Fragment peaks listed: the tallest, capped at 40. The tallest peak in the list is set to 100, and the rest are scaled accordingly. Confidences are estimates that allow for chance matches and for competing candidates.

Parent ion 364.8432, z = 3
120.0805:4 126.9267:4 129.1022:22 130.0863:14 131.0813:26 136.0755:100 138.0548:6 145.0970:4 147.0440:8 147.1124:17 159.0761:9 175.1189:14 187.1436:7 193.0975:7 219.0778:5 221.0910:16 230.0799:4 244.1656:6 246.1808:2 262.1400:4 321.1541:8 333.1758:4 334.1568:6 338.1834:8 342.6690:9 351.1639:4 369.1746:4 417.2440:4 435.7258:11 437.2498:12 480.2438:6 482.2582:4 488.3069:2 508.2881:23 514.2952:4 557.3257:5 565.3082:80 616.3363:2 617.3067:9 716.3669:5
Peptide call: SAAM[+15.9949]VHFADK, probability 0.99
Mods: oxidation on M4
Molecular formula: C47H73N13O15S
Precursor error: +0.7 ppm
Bonds covered: 7 of 9
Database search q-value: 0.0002
Ion assignments:
120.0805 4 imm F
126.9267 4 ?
129.1022 22 y1-H2O
130.0863 14 y1-NH3
131.0813 26 a2
136.0755 100 ?
138.0548 6 ?
145.0970 4 ?
147.0440 8 ?
147.1124 17 y1
159.0761 9 b2
175.1189 14 ?
187.1436 7 ?
193.0975 7 ?
219.0778 5 ?
221.0910 16 ?
230.0799 4 ?
244.1656 6 ?
246.1808 2 ?
262.1400 4 y2
321.1541 8 ?
333.1758 4 y3
334.1568 6 ?
338.1834 8 ?
342.6690 9 ?
351.1639 4 ?
369.1746 4 ?
417.2440 4 ?
435.7258 11 ?
437.2498 12 ?
480.2438 6 y4
482.2582 4 ?
488.3069 2 ?
508.2881 23 ?
514.2952 4 ?
557.3257 5 ?
565.3082 80 ?
616.3363 2 ?
617.3067 9 y5
716.3669 5 y6

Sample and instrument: For digestion, trypsin was used. Fragment ions were generated by HCD.